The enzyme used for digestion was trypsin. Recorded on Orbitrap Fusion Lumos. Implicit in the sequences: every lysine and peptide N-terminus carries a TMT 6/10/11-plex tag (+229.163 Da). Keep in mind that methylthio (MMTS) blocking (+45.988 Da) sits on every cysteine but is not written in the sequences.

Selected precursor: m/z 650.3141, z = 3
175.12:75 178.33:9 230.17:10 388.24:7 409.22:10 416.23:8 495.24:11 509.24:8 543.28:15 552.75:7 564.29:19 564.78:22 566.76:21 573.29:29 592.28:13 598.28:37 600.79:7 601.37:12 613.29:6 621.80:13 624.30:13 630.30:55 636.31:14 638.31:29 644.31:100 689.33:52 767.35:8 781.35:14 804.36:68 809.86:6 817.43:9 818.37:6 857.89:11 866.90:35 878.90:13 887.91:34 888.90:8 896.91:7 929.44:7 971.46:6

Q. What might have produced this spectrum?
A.
* GETGDDGRDGVGSEGRR: 0.99

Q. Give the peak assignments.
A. 175.12 y1, 230.17 cleaved tag, 388.24 y3, 409.22 y8^2+, 416.23 b2, 509.24 b8^2+, 564.29 y11-H2O^2+, 564.78 y11-NH3^2+, 566.76 b9^2+, 573.29 y11^2+, 621.80 y12-H2O^2+, 644.31 precursor-H2O^3+, 689.33 b5, 767.35 y15^2+, 781.35 b14^2+, 804.36 b6, 809.86 b15^2+, 817.43 y8, 878.90 b16-H2O^2+, 887.91 b16^2+

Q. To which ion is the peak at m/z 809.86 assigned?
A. Peak at m/z 809.86, assigned b15^2+: the first 15 residues (GETGDDGRDGVGSEG), charge 2+.

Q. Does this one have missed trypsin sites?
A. Yes, 2; the enzyme did not cut after R8 and R16.